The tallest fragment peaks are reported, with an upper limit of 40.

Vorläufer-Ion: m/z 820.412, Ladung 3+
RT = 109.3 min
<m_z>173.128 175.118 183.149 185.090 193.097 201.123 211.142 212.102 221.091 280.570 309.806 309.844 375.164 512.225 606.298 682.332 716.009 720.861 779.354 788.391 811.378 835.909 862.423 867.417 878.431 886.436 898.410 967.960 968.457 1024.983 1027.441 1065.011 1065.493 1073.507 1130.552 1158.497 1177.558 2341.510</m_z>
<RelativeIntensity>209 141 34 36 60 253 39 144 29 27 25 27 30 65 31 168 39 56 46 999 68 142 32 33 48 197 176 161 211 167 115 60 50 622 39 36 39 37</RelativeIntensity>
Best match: SLLPNYTTEGERLEEGVAGGPNR
Chance of being right: 0.90
Calculated mass: 2458.2088 Da
Backbone bonds with an ion: 8 of 22
Protein: Ribosome quality control complex subunit TCF25 (Tcf25, Q8R3L2)
Taxon: Mus musculus
Precursor neutral mass: 2458.214 Da
Order not fixed by the main ion series: S1-L2, T8-E9, G10-N22
Fragment matches: 175.118 y1; 720.861 y14^2; 835.909 y16^2; 886.436 y17^2; 967.960 y18^2; 1024.983 y19^2; 1073.507 y20^2; 716.009 y20^3; 201.123 b2; 173.128 a2; 183.149 LP-CO internal; 211.142 LP internal; 212.102 PN internal; 375.164 PNY internal; 968.457 y18^2+i

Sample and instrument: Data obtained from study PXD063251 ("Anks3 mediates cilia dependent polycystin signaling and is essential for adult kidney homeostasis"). Biological source: Mus musculus. Sample details: strain: Pkd1 flox/flox; Pax8rtTA; TetOCre; material: primary kidney cell culture; extract: anti-Anks3 immunoprecipitate, 75 kDa gel band. The proteins underwent trypsin digestion. Recorded on Q Exactive Plus.